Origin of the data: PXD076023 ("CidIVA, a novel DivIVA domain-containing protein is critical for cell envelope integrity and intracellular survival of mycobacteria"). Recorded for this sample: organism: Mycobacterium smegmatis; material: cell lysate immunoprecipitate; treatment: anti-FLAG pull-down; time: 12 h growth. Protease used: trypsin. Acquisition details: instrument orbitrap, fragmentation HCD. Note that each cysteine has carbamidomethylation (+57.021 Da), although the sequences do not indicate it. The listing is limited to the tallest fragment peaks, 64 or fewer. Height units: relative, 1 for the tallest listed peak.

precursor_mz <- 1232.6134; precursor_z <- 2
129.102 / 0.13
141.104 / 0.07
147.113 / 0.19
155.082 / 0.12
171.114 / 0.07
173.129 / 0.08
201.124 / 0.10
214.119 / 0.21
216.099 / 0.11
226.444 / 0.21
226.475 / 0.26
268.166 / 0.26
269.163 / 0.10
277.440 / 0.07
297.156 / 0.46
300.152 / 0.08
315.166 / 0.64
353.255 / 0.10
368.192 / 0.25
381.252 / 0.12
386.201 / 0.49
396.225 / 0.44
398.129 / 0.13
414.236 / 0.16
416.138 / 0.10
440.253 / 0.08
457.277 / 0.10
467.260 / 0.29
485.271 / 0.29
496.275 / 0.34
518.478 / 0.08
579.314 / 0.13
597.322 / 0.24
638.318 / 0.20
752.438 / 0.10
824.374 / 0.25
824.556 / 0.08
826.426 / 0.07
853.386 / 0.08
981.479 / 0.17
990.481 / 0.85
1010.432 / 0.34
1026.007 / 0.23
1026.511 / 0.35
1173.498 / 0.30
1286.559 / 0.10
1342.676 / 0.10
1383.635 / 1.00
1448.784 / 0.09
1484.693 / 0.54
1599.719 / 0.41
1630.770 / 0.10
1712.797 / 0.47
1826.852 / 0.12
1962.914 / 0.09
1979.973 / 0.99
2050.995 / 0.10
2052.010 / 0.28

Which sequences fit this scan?
VNTVAPGLIDTPIYGEGEGSEAFK (prob. 99%)

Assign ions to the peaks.
147.113: y1, 638.318: y6, 824.374: y8, 1010.432: y10, 1173.498: y11, 1383.635: y13, 1484.693: y14, 1599.719: y15, 1712.797: y16, 1979.973: y19, 990.481: y19^2, 2050.995: y20, 1026.007: y20^2, 214.119: b2, 315.166: b3, 414.236: b4, 485.271: b5, 752.438: b8, 129.102: y1-H2O, 1962.914: y19-NH3, 981.479: y19-H2O^2, 297.156: b3-H2O, 396.225: b4-H2O, 467.260: b5-H2O, 457.277: a5, 155.082: int. PG, 171.114: int. VA, 173.129: int. TV-CO, 201.124: int. TV, 216.099: int. NT, 268.166: int. VAP, 381.252: int. PGLI, 386.201: int. NTVA, 496.275: int. PGLID, 597.322: int. PGLIDT, 1026.511: y20^2+i

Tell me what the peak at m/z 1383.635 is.
Assignment for m/z 1383.635: y13, i.e. the last 13 residues (PIYGEGEGSEAFK), charge 1+.

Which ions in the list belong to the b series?
b2, b3, b4, b5 and b8.